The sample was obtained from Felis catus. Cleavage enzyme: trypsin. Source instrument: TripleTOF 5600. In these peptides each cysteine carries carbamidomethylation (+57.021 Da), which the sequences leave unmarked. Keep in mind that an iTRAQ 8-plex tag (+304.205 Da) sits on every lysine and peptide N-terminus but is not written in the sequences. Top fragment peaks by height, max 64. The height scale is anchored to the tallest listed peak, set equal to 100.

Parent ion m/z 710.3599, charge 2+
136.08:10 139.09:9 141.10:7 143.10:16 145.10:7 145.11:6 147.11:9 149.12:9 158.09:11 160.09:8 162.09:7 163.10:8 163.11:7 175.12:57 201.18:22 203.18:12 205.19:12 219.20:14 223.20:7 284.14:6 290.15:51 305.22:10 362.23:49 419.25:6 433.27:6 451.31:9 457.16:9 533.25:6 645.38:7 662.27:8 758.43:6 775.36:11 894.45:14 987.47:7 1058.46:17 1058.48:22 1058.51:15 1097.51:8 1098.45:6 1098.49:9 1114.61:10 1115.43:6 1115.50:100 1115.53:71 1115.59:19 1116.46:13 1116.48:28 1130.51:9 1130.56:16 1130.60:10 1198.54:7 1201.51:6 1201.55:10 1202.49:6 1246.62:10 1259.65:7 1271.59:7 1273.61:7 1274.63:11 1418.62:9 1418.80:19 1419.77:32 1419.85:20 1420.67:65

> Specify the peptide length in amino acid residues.
9 amino acid residues.

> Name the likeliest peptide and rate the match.
  GPWLEQDDR (confidence 0.99)

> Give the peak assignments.
175.12 y(1), 290.15 y(2), 662.27 y(5), 775.36 y(6), 1058.48 y(8), 362.23 b(1), 1130.56 b(7), 158.09 y(1)-NH3

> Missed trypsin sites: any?
There are none.

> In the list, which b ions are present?
b1 and b7.

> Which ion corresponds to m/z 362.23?
The ion observed at m/z 362.23 is b(1). It represents the first residue (G), charge 1+.